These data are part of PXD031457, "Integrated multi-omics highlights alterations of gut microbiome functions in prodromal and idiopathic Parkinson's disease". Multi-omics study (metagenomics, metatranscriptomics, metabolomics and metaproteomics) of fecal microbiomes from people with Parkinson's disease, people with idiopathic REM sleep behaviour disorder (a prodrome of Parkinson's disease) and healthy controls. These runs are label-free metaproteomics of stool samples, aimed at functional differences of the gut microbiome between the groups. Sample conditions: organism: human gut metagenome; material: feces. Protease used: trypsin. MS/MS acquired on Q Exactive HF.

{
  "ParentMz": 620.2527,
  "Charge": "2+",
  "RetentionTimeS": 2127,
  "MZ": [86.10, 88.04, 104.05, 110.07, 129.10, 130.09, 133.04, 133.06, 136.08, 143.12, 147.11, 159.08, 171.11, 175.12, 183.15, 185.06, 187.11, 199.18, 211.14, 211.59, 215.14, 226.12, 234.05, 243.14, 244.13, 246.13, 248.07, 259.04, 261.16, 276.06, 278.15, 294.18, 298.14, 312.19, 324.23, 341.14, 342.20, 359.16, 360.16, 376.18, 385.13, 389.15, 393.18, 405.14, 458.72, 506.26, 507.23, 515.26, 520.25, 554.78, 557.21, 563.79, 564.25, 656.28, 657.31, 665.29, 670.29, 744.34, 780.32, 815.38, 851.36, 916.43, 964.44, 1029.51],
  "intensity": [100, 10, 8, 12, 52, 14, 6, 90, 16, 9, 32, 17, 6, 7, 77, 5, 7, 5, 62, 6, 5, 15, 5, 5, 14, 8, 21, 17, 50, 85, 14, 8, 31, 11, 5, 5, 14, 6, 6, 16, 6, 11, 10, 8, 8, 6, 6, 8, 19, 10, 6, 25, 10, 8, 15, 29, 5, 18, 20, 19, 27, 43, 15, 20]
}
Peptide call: DC[Carbamidomethyl]LADTGMDNK (high)
Formula: C47H78N14O21S2; Calculated mass: 1238.4907 Da; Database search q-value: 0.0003; Stretches of unproven order: D1-C2, T6-M8
Assigned peaks: 86.10 (immonium L/I), 276.06 (b2), 129.10 (y1-H2O), 261.16 (y2), 147.11 (y1), 665.29 (y6), 851.36 (y8), 248.07 (a2), 780.32 (y7), 376.18 (y3), 964.44 (y9), 130.09 (y1-NH3), 244.13 (y2-NH3), 389.15 (b3), 88.04 (a1), 104.05 (immonium M), 405.14 (int. DTGM), 133.04 (immonium C(cam)), 359.16 (y3-NH3), 243.14 (y2-H2O)